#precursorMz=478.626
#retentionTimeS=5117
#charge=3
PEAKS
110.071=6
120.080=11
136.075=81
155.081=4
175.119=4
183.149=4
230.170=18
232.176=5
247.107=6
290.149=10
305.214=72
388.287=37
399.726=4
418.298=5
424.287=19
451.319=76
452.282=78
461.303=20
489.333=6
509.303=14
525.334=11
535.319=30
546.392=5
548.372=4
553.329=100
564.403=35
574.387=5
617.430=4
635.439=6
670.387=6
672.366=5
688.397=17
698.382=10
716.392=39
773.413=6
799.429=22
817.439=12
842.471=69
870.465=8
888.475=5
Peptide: unassigned
Neutral mass: 1432.856 Da

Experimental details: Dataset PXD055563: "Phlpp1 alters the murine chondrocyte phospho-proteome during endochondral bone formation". The sample material stems from Mus musculus. Conditions of this sample: material: chondrocytes; extract: total protein (unenriched); fraction: 09. Proteins were digested with trypsin. Instrument = Orbitrap Fusion Lumos.